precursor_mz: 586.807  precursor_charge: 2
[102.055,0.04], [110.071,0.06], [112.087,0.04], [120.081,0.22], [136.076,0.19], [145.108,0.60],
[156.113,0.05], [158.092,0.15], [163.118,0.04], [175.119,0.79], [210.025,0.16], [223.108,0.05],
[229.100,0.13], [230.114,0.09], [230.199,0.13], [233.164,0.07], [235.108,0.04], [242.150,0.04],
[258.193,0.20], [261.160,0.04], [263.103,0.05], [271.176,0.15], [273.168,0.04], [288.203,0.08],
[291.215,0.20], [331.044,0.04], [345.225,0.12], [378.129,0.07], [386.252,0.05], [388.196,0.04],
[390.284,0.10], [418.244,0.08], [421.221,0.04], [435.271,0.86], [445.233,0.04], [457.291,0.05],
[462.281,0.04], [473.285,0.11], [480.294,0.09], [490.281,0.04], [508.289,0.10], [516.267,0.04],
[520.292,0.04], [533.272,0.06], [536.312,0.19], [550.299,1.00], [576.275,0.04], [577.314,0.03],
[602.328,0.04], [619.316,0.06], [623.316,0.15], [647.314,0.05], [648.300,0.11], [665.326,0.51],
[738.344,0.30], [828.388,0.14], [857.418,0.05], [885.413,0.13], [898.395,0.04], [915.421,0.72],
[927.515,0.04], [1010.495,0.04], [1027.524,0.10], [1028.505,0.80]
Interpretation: [+144.1021]-ISYN[+0.9840]DFLR (prob. 0.99)
Modified residues: an iTRAQ 4-plex tag on the N-terminus and deamidation on N4; Molecular formula: C51[13C]3H81N12[15N]O16; Cleavages seen: 7 of 7; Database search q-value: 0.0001; Source protein: EF-hand calcium-binding domain-containing protein 6 (Efcab6, Q6P1E8); Position in protein: 1505-1512; Protein's organism: Mus musculus; Measured neutral mass: 1171.599 Da; Residues whose order the peaks leave open: none
Identified fragments: 175.119 (y1); 288.203 (y2); 435.271 (y3); 550.299 (y4); 665.326 (y5); 828.388 (y6); 915.421 (y7); 258.193 (b1); 345.225 (b2); 508.289 (b3); 623.316 (b4); 738.344 (b5); 885.413 (b6); 158.092 (y1-NH3); 271.176 (y2-NH3); 418.244 (y3-NH3); 533.272 (y4-NH3); 647.314 (y5-H2O); 648.300 (y5-NH3); 898.395 (y7-NH3); 490.281 (b3-H2O); 230.199 (a1); 480.294 (a3); 857.418 (a6); 233.164 (internal FL-CO); 235.108 (internal DF-CO); 261.160 (internal FL); 263.103 (internal DF); 378.129 (internal N[+0.9840]DF); 112.087 (imm R-NH3); 120.081 (imm F); 136.076 (imm Y); 145.108 (tag ion)

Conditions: Source organism: Mus musculus. Enzyme: trypsin. Instrument for these spectra: Q Exactive.